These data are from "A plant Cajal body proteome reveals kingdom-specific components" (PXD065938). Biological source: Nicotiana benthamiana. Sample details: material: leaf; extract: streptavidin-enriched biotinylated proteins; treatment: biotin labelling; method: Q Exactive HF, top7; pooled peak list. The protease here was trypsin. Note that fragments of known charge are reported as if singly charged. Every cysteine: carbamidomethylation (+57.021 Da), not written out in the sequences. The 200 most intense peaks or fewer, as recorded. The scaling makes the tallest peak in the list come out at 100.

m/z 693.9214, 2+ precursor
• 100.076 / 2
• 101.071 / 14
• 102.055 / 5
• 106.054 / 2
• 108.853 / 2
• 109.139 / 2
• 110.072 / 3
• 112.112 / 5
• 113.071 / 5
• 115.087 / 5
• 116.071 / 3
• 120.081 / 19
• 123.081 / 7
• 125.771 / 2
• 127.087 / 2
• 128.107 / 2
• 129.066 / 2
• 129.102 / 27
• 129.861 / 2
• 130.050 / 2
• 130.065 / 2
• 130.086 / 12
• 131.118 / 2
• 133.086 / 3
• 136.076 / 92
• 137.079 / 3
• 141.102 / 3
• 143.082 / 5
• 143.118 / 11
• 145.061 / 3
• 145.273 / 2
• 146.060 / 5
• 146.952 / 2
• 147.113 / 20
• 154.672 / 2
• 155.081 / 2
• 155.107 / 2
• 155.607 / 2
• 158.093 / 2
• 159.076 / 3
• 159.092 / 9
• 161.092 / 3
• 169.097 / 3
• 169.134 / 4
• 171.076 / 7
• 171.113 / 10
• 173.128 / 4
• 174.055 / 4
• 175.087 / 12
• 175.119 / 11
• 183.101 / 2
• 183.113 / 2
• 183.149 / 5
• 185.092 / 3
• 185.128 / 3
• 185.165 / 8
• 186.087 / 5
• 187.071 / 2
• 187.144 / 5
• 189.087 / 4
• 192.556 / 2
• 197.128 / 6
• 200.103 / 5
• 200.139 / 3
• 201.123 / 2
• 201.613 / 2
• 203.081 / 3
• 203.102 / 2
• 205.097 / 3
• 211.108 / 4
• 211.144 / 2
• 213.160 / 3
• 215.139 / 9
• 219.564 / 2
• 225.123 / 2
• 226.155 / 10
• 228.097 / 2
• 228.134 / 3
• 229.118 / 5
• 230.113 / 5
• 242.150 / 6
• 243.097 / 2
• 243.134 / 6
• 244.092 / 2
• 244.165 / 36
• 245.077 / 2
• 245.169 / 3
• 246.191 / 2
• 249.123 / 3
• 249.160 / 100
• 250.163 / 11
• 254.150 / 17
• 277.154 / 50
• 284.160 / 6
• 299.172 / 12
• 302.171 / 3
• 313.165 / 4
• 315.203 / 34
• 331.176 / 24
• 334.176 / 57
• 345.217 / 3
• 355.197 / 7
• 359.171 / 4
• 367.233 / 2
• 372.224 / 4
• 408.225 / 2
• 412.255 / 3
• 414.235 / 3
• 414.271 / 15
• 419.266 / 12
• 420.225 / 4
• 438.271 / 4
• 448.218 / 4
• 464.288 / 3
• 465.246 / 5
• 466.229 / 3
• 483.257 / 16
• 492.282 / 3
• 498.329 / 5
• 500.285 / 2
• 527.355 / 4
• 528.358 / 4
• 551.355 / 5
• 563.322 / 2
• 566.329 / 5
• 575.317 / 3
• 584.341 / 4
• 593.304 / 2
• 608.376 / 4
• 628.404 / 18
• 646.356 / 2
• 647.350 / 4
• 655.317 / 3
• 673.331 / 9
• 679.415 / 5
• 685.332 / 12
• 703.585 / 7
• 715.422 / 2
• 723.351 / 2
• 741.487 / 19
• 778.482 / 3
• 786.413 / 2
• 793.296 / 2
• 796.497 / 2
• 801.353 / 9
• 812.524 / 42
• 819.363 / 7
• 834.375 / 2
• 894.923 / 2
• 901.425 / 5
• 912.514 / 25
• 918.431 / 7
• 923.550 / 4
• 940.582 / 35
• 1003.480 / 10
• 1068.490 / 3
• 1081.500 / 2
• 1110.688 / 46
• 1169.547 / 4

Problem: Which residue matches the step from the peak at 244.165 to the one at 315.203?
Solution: The residue matching the gap of 71.038 is alanine (A), residue mass 71.037.

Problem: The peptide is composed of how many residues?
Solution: The peptide has 13 residues.

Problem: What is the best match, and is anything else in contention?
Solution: YLGLQALTIVAPK - 99%

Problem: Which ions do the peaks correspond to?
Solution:
immonium Q 101.071
y1-H2O 129.102
y1-NH3 130.086
immonium Y 136.076
immonium Y isotope 137.079
internal AP-CO 141.102
internal LG-CO 143.118
y1 147.113
internal AP 169.097
internal LG 171.113
internal AL 185.128
internal IV-CO 185.165
internal LT-CO 187.144
internal LT-H2O 197.128
internal QA 200.103
internal IV 213.160
internal LT 215.139
y2-H2O 226.155
internal LQ 242.150
y2 244.165
y2 isotope 245.169
a2 249.160
a2 isotope 250.163
b2 277.154
internal GLQ 299.172
y3 315.203
b3 334.176
internal LGLQ 412.255
internal QALT 414.235
y4 414.271
y5 527.355
b5 575.317
y6 628.404
b6 646.356
y7 741.487
y8 812.524
y9-NH3 923.550
y9 940.582
y11 1110.688

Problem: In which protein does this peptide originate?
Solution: AP-3 complex subunit delta (LOC104214964, A0A1U7VMC7, Nicotiana sylvestris), residues 314 to 326 (shared; other genes: 1).

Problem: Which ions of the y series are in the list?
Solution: y1, y2, y3, y4, y5, y6, y7, y8, y9 and y11.

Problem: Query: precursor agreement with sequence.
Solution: The error is 0.0 ppm relative to the theoretical m/z of 693.9214.

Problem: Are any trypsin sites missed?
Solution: Zero.